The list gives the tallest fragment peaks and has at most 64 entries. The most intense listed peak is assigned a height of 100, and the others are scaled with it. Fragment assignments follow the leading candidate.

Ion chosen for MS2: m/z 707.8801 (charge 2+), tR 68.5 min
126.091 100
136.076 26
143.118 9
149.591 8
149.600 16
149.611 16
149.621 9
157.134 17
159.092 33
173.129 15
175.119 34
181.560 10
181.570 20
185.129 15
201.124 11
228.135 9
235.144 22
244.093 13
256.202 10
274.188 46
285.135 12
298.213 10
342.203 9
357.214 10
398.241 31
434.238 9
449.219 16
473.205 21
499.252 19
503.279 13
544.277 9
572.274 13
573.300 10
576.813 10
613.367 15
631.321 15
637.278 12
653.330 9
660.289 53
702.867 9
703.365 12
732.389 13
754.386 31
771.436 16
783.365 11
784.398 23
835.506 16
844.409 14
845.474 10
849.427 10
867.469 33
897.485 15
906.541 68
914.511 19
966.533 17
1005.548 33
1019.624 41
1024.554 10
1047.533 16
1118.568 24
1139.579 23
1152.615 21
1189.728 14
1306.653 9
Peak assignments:
175.119 → y_1 +R
274.188 → y_2 +V
754.386 → y_6
867.469 → y_7 +L
434.238 → y_7^2
966.533 → y_8 +V
1152.615 → y_9 +W
576.813 → y_9^2
449.219 → b_3 +YVW
235.144 → a_2
136.076 → Y immonium
159.092 → W immonium
Proposed peptides:
* YVWVLHLDDVR (prob. 0.99)
PTMs: none
Molecular formula: C67H99N17O17
Intensity explained: 24%
Cleavages seen: 6 of 10
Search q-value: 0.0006
Protein: Ribosome assembly factor MRT4 (MRT4, P33201)
Measured neutral mass: 1413.746 Da

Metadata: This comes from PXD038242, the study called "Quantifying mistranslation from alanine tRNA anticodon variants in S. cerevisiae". The analysed material came from Saccharomyces cerevisiae. Sample conditions: material: cells; medium: medium lacking leucine and uracil. Digestion protease: trypsin. Instrument: Orbitrap Eclipse, HCD.